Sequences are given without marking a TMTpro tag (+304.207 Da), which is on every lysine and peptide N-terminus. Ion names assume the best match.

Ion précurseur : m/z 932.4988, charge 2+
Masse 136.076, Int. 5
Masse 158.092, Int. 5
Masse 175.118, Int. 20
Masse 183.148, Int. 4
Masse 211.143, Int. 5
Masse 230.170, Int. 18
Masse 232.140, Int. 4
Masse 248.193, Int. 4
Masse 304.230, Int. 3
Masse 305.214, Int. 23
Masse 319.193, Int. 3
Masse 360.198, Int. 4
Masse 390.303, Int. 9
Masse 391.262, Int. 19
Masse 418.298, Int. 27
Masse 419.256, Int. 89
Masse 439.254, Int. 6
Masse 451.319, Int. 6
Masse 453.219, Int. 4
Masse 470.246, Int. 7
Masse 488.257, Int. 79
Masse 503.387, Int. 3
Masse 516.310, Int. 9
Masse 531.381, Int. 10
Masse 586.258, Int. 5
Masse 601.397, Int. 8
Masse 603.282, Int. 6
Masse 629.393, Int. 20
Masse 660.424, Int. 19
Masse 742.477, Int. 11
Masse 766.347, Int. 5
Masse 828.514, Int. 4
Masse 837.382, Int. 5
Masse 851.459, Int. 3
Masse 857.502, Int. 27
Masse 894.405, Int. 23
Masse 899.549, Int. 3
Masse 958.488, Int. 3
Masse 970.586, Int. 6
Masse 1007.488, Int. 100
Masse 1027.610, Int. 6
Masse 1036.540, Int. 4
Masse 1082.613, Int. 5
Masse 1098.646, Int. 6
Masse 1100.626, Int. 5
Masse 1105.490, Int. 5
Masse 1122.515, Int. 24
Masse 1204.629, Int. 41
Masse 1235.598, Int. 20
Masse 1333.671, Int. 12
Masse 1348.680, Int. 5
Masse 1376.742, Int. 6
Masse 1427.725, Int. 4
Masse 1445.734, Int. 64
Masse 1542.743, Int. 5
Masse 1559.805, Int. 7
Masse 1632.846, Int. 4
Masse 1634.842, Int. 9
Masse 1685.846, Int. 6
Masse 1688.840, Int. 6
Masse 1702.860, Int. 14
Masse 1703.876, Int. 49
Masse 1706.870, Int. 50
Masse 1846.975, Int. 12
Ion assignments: 175.118 [y1], 232.140 [y2], 360.198 [y3], 488.257 [y4], 603.282 [y5], 766.347 [y6], 837.382 [y7], 894.405 [y8], 1007.488 [y9], 1122.515 [y10], 1235.598 [y11], 1348.680 [y12], 1445.734 [y13], 419.256 [b1], 516.310 [b2], 629.393 [b3], 742.477 [b4], 857.502 [b5], 970.586 [b6], 1027.610 [b7], 1098.646 [b8], 1376.742 [b10], 1632.846 [b12], 158.092 [y1-NH3], 470.246 [y4-H2O], 586.258 [y5-NH3], 1105.490 [y10-NH3], 1427.725 [y13-H2O], 391.262 [a1], 601.397 [a3], 183.148 [int(PL-CO)], 211.143 [int(PL)], 439.254 [int(PLLD)], 136.076 [imm. Y], 305.214 [intact tag]
Likeliest peptide: NPLLDLGAYDQQGR
Confidence: almost certain
Alternatives: none close
Mods: only the fixed ones
Elemental formula: C75[13C]7H131N21[15N]2O26
Calculated mass: 1862.9811 Da
Error: +1.0 ppm
Cleavages seen: 13 of 13
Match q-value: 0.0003
Organism: Mus musculus
Residues the ladder does not order: none

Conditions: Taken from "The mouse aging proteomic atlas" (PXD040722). Organism(s): Mus musculus. Experimental condition: strain: C57BL/6J; genotype: wild type; mixed in run: ages 6, 15, 24 and 30 months. enzyme=trypsin. Analysis was carried out on Orbitrap Fusion Lumos.